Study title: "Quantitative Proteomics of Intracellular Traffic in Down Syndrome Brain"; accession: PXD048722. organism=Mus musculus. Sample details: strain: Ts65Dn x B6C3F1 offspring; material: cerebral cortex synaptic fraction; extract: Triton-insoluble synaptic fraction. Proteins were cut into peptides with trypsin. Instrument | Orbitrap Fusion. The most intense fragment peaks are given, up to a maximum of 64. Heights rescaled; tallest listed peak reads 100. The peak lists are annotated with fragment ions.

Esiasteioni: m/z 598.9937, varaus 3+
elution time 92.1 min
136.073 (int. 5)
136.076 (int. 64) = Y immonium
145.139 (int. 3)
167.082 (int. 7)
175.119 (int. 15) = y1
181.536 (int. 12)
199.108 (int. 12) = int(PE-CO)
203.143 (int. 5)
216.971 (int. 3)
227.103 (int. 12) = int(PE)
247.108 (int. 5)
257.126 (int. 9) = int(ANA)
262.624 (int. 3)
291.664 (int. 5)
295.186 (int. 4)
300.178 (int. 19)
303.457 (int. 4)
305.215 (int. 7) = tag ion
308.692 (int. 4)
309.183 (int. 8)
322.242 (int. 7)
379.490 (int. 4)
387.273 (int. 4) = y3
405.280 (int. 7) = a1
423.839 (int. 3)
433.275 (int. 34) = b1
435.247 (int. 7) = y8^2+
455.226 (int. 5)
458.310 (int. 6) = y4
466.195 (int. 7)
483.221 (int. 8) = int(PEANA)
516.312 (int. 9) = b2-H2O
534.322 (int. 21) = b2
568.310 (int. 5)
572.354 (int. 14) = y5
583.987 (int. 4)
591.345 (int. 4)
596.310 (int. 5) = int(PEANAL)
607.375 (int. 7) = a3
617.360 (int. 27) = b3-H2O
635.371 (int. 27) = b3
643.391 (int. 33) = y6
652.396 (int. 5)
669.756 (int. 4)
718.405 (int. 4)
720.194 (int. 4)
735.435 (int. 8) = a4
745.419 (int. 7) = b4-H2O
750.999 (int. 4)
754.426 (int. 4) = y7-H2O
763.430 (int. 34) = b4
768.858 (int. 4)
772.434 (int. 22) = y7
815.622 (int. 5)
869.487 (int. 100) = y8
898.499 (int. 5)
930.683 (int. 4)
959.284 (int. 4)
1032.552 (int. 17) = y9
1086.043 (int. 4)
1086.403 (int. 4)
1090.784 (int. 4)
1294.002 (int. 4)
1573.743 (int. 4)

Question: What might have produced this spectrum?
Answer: (+304.21)-QTTQYPEANALVR (confidence 0.99)

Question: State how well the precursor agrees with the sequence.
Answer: From the calculated m/z, 598.9938, an error of -0.2 ppm follows.